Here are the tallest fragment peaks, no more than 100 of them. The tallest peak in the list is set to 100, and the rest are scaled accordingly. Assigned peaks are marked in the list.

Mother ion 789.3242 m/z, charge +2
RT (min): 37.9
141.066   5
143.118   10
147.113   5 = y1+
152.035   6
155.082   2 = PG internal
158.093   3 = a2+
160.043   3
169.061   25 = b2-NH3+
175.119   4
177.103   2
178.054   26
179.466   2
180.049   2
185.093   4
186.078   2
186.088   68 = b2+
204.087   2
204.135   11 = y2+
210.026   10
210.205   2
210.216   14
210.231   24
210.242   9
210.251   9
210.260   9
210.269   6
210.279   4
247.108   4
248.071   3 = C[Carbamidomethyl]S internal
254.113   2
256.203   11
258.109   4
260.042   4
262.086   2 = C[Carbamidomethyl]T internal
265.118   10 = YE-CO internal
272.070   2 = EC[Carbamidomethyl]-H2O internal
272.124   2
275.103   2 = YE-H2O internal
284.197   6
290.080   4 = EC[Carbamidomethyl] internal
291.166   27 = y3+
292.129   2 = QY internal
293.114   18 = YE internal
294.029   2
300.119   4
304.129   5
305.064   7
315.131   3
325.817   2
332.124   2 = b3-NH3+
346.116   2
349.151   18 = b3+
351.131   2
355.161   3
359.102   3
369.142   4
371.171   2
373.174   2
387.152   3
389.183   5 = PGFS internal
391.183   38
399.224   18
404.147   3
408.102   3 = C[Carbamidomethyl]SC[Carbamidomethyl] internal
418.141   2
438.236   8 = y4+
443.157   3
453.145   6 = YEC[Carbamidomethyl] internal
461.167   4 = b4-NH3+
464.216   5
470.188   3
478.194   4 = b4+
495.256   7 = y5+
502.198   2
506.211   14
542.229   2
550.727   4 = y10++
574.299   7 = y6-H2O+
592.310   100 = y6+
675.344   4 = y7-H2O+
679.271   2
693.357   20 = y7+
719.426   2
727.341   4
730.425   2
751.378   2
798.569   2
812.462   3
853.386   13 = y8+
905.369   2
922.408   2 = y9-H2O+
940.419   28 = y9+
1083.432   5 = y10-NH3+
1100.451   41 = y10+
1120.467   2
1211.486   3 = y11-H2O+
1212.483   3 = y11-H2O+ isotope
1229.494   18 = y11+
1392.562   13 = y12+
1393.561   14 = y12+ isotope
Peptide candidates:
1) GQYEC[Carbamidomethyl]SC[Carbamidomethyl]TPGFSGK (0.99)
Formula: C65H96N18O24S2 | Share of listed intensity explained: 60% | Cleavages seen: 12 of 13 | Species: Mus musculus | Order not shown by the fragments: G1-Q2

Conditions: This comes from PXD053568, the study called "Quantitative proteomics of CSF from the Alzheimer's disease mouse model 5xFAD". The sample originates from Mus musculus. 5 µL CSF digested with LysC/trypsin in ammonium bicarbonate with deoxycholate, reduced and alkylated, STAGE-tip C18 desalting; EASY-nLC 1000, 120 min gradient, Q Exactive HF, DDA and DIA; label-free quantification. Experimental condition: material: cerebrospinal fluid. Peptides were produced with trypsin as the protease. How were the spectra acquired? On Q Exactive HF, using HCD.